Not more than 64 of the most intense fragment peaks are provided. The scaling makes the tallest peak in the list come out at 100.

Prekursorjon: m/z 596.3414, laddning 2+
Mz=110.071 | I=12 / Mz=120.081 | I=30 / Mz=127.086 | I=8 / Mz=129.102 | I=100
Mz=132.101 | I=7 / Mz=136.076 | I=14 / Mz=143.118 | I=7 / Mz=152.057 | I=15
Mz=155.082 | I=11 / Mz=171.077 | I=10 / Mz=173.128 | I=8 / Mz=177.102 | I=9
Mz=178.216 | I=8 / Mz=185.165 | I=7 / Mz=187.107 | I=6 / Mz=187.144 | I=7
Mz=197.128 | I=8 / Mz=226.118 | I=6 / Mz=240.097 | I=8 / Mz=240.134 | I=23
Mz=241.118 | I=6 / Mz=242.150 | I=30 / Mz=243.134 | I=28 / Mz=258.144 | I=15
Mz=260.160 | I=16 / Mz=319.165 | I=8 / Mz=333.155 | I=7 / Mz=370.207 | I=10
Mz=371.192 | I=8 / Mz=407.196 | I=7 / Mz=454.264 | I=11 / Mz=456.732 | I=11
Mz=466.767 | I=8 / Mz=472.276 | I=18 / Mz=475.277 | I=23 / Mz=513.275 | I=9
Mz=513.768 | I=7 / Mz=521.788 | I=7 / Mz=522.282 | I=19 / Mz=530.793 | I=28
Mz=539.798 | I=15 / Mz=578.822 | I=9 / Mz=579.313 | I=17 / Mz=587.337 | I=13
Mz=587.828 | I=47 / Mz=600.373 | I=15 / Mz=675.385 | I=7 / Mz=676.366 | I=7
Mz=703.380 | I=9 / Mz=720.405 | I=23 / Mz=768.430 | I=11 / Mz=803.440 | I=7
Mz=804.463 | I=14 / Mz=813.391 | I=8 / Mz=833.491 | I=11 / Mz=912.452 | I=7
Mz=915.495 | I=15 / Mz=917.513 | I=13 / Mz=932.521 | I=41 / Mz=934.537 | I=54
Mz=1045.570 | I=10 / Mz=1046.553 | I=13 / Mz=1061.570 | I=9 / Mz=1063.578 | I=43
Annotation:
| m/z | ion |
|---|---|
| 934.54 | y8 |
| 587.83 | precursor-NH3++ |
| 1063.58 | y9 |
| 932.52 | b8 |
| 242.15 | y2-H2O |
| 120.08 | Imm-F |
| 243.13 | y2-NH3 |
| 530.79 | b9++ |
| 720.41 | y6 |
| 240.13 | b2-H2O |
| 522.28 | b9-NH3++ |
| 472.28 | b4 |
| 260.16 | y2 |
| 915.50 | b8-NH3 |
| 258.14 | b2 |
| 600.37 | b5 |
| 804.46 | b7 |
| 1046.55 | y9-NH3 |
| 587.34 | precursor-H2O++ |
| 917.51 | y8-NH3 |
| 454.26 | b4-H2O |
| 833.49 | y7 |
| 370.21 | y3-H2O |
| 1045.57 | y9-H2O |
| 703.38 | y6-NH3 |
| 371.19 | y3-NH3 |
| 466.77 | b8++ |
| 132.10 | y1 |
| 333.16 | int. GFQ |
| 521.79 | b9-H2O++ |
| 241.12 | b2-NH3 |
Proposed sequence: KETIKGFQQI, almost certain
Molecular formula: C54H90N14O16 | Theoretical neutral mass: 1190.6659 Da | Precursor mass error: +1.9 ppm | Explained intensity: 59% | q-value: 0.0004 | Protein: ATP synthase F(1) complex subunit beta, mitochondrial (ATP5F1B, P06576) | Species: Homo sapiens | Residues whose order the peaks leave open: G6-F7

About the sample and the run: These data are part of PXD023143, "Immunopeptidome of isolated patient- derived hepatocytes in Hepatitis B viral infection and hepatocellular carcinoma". Material from Homo sapiens was analysed. The sample: extract: HLA-I bound peptides (immunoprecipitation). A protease was not used on the sample before the peptides were measured. MS2 spectra: HCD, acquired on Orbitrap Fusion Lumos.